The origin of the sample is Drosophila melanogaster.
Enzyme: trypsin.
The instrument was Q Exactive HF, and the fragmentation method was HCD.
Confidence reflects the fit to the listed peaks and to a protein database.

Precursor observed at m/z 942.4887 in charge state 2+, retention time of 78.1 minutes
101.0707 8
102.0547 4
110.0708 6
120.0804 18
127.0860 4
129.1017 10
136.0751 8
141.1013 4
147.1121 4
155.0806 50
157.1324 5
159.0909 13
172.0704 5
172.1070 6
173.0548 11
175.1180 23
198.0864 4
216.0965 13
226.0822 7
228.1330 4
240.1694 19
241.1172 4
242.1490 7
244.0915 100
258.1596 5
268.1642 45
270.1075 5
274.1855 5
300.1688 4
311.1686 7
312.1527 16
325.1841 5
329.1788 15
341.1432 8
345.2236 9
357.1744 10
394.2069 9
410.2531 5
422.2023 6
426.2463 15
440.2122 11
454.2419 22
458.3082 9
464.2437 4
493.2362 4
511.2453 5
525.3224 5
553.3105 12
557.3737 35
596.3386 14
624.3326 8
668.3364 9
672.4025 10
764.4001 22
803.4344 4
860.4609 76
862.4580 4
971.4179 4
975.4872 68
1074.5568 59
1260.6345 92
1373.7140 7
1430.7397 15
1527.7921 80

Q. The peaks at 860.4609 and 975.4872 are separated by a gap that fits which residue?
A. With a residue mass of 115.0269, aspartate (D) matches the gap of 115.0263.

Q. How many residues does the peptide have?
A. A total of 18 residues.

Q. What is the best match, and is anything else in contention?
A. GDALPGIWVDGMDVLAVR
Estimated confidence: 99%
Next best: -

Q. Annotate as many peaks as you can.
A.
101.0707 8 unknown
102.0547 4 unknown
110.0708 6 unknown
120.0804 18 unknown
127.0860 4 internal PG-CO
129.1017 10 unknown
136.0751 8 unknown
141.1013 4 unknown
147.1121 4 unknown
155.0806 50 internal PG
157.1324 5 unknown
159.0909 13 imm(W)
172.0704 5 unknown
172.1070 6 unknown
173.0548 11 b2
175.1180 23 y1
198.0864 4 unknown
216.0965 13 a3
226.0822 7 b3-H2O
228.1330 4 unknown
240.1694 19 unknown
241.1172 4 unknown
242.1490 7 unknown
244.0915 100 b3
258.1596 5 unknown
268.1642 45 internal LPG
270.1075 5 unknown
274.1855 5 y2
300.1688 4 internal IW
311.1686 7 unknown
312.1527 16 unknown
325.1841 5 unknown
329.1788 15 a4
341.1432 8 unknown
345.2236 9 y3
357.1744 10 b4
394.2069 9 unknown
410.2531 5 unknown
422.2023 6 unknown
426.2463 15 unknown
440.2122 11 unknown
454.2419 22 internal PGIW
458.3082 9 y4
464.2437 4 unknown
493.2362 4 b6-H2O
511.2453 5 b6
525.3224 5 unknown
553.3105 12 internal PGIWV
557.3737 35 y5
596.3386 14 a7
624.3326 8 b7
668.3364 9 internal PGIWVD
672.4025 10 y6
764.4001 22 y14^2+
803.4344 4 y7
860.4609 76 y8
862.4580 4 unknown
971.4179 4 unknown
975.4872 68 y9
1074.5568 59 y10
1260.6345 92 y11
1373.7140 7 y12
1430.7397 15 y13
1527.7921 80 y14

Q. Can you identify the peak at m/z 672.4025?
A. Peak at m/z 672.4025, assigned y6: the last 6 residues (DVLAVR), charge 1+.

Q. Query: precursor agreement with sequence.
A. The mass error is +0.9 ppm, as the calculated m/z is 942.4878.

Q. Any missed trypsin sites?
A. Zero missed sites.

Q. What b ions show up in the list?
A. b2, b3, b4, b6 and b7.